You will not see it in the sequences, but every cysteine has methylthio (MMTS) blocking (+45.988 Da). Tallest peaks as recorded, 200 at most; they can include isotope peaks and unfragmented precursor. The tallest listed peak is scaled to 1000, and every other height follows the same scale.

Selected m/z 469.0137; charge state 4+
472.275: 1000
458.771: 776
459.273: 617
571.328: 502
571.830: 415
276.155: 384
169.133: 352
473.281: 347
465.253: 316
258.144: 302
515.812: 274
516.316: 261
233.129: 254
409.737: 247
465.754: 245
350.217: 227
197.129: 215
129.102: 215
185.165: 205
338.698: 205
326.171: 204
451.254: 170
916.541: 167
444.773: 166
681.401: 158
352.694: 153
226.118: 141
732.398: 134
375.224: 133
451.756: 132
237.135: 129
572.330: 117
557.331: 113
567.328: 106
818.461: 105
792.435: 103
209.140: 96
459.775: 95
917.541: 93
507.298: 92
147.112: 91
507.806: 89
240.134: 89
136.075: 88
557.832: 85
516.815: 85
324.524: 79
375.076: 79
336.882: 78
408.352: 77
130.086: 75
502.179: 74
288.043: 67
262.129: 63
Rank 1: LVHVDRPVPQPYPVEK
Match confidence: 50%
Runners-up: IVHVDRPVPQPYPVEK (prob. 50%)
Marked peaks (top candidate):
129.102 y1-H2O
130.086 y1-NH3
136.075 immonium Y
147.112 y1
169.133 internal-PV-CO
185.165 a2
197.129 internal-PV
209.140 internal-VH-CO
226.118 internal-PQ
237.135 internal-VH
258.144 y2-H2O
276.155 y2
326.171 internal-PVE
350.217 b3
375.224 y3
458.771 b8²⁺
459.273 b8²⁺+i
459.775 b8²⁺+2i
472.275 y4
473.281 y4+i
507.298 b9²⁺
571.328 b10²⁺
571.830 b10²⁺+i
572.330 b10²⁺+2i
732.398 y6
916.541 b8
917.541 b8+i

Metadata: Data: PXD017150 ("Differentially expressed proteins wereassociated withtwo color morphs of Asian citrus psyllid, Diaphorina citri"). Taxonomy: Diaphorina citri. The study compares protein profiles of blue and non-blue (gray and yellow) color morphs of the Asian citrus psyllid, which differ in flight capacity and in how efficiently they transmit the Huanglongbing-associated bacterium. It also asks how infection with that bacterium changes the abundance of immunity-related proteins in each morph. The protease here was trypsin. Measured on Q Exactive.